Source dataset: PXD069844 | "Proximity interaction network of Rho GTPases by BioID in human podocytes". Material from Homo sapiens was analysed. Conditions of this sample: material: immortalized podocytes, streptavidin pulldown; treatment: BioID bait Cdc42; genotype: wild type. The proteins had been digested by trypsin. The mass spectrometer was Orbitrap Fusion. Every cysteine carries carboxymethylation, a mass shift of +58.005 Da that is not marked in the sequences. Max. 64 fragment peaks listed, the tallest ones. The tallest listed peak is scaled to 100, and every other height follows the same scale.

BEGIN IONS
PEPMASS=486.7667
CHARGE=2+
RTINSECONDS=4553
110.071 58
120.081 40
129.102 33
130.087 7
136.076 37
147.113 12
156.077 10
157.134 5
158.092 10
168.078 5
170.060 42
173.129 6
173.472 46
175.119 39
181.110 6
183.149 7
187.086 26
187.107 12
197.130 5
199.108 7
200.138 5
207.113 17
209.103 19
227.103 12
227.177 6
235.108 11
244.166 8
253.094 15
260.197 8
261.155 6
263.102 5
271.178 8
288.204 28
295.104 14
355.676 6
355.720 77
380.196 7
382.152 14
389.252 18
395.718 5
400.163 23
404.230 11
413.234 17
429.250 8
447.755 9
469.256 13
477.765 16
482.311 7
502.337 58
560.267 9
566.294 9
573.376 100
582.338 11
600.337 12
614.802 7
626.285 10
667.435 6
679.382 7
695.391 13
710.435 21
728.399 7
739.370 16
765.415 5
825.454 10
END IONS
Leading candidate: FDHALTLR
Est. probability: 0.99
Elemental formula: C44H69N13O12
Matched intensity: 55%
Protein match: Protein FAM91A1 (FAM91A1, Q658Y4)
Protein positions: 439-446
Protein's organism: Homo sapiens
Measured neutral mass: 971.519 Da
Cleavage: one end was not made by the enzyme
Labelled peaks: 175.12 is y1, 288.20 is y2, 389.25 is y3, 502.34 is y4, 573.38 is y5, 710.44 is y6, 355.72 is y6(2+), 825.45 is y7, 413.23 is y7(2+), 263.10 is b2, 400.16 is b3, 158.09 is y1-17, 271.18 is y2-17, 404.23 is y7-18(2+), 382.15 is b3-18, 235.11 is a2, 477.77 is parent-18(2+), 181.11 is HA-28 internal, 209.10 is HA internal, 253.09 is DH internal, 110.07 is immonium H, 120.08 is immonium F